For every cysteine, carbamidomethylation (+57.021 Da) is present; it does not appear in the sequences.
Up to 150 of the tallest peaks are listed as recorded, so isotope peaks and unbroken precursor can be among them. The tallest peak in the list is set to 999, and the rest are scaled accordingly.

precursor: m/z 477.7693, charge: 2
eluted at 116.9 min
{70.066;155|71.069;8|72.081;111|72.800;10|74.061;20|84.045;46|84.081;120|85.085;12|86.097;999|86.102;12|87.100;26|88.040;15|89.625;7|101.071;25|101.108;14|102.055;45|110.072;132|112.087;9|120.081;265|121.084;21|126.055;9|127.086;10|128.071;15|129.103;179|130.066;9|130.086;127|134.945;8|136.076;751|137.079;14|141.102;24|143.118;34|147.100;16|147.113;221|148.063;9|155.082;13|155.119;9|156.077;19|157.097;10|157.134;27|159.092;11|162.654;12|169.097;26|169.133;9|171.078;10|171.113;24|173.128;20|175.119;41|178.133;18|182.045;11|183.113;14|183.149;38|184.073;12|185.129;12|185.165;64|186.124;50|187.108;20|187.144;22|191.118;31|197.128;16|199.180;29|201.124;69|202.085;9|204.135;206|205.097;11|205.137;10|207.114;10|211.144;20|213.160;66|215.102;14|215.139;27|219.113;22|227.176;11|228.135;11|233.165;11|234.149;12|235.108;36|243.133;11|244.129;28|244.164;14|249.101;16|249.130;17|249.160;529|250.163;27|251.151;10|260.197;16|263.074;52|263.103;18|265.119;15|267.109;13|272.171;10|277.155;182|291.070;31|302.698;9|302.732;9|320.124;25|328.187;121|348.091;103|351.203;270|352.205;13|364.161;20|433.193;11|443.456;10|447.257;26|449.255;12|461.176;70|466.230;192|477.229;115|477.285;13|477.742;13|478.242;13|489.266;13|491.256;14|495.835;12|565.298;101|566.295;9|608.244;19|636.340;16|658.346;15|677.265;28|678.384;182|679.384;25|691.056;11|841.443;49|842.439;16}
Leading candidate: LYLVDFGK
P(correct): 99%
PTMs: none | Calculated monoisotopic mass: 953.5222 Da | Precursor error: +1.9 ppm | Intensity explained: 72% | Bonds covered: 7 of 7 | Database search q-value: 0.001 | From protein: Embryonic developmental protein tofu-6 (tofu-6, Q09293) | Position in protein: 212-219 | Species: Caenorhabditis elegans | Residues the ladder does not order: none
Fragment annotation: 72.081 (imm. V), 84.081 (imm. K-NH3), 85.085 (imm. K-NH3 13C), 86.097 (imm. L/I), 87.100 (imm. L/I 13C), 88.040 (imm. D), 101.108 (imm. K), 120.081 (imm. F), 121.084 (imm. F 13C), 129.103 (y(1)-H2O+), 130.086 (y(1)-NH3+), 136.076 (imm. Y), 137.079 (imm. Y 13C), 147.113 (y(1)+), 185.165 (LV-CO internal), 186.124 (y(2)-H2O+), 187.108 (y(2)-NH3+), 204.135 (y(2)+), 205.097 (FG internal), 205.137 (y(2)+ 13C), 213.160 (LV internal), 215.102 (VD internal), 235.108 (DF-CO internal), 249.160 (a(2)+), 250.163 (a(2)+ 13C), 263.103 (DF internal), 277.155 (b(2)+), 320.124 (DFG internal), 328.187 (LVD internal), 351.203 (y(3)+), 352.205 (y(3)+ 13C), 466.230 (y(4)+), 565.298 (y(5)+), 678.384 (y(6)+), 679.384 (y(6)+ 13C), 841.443 (y(7)+), 842.439 (y(7)+ 13C)

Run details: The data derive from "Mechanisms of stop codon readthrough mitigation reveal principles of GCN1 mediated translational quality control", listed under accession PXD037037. Species in the dataset: Caenorhabditis elegans and Homo sapiens. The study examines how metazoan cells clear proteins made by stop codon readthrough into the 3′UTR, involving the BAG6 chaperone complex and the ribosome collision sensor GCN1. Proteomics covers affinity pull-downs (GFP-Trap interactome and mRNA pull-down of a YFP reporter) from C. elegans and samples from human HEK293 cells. Proteins were subjected to digestion with trypsin. Spectra from Q Exactive HF, fragmentation method HCD.